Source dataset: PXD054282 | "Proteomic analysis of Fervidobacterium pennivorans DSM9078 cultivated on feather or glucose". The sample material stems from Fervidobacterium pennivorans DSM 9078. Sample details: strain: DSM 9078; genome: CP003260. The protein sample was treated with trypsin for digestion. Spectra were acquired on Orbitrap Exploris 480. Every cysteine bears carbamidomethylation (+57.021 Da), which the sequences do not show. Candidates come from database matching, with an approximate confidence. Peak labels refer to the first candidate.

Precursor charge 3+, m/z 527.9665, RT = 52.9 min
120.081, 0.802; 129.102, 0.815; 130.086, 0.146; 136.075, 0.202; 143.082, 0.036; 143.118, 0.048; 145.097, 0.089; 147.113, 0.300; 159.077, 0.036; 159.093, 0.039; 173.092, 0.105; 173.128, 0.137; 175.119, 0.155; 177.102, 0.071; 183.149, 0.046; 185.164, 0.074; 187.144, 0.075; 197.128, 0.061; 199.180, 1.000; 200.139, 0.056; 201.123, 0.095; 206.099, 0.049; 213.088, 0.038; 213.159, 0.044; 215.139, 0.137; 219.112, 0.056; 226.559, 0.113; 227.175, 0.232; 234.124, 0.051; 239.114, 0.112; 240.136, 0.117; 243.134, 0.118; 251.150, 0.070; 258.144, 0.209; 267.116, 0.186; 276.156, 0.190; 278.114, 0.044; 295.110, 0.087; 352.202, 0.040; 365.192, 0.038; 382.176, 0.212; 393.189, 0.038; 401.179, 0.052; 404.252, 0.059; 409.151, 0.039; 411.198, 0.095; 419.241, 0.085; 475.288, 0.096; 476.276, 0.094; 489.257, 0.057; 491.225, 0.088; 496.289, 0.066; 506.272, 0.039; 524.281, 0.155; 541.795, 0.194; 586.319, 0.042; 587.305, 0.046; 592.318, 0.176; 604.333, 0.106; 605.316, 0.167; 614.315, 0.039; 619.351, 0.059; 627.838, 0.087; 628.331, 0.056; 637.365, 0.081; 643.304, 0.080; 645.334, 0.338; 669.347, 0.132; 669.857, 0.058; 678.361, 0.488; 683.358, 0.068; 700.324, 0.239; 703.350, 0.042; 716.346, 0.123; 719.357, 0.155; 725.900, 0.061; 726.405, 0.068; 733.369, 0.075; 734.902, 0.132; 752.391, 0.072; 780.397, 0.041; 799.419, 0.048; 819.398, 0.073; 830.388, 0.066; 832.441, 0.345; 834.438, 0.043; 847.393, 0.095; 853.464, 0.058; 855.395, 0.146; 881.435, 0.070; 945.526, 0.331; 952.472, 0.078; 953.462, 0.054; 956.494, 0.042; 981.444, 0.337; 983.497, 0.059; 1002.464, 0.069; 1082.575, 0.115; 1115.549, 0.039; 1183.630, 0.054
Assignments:
mz,ion
199.180,a2+
129.102,y1-H2O+
678.361,y12++
832.441,y7+
945.526,y8+
147.113,y1+
227.175,b2+
258.144,y2-H2O+
541.795,y9++
276.156,y2+
592.318,y10++
719.357,y6+
130.086,y1-NH3+
734.902,y13++
1082.575,y9+
604.333,y5+
475.288,y4+
411.198,internal-TATH
627.838,y11++
637.365,b6+
726.405,y13-H2O++ isotope
725.900,y13-H2O++
404.252,y3+
619.351,b6-H2O+
1183.630,y10+
587.305,y5-NH3+
586.319,y5-H2O+
Leading candidate: LLTATHLLDEAKEK [99%]
Elemental formula: C70H120N18O23
Mass error: +0.2 ppm
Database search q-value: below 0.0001
Source protein: Dihydrolipoyl dehydrogenase (Ferpe_0825, H9UBP8)
Location: 51-64
Taxon: Fervidobacterium pennivorans
Precursor neutral mass: 1580.878 Da
Specificity: one end was not made by the enzyme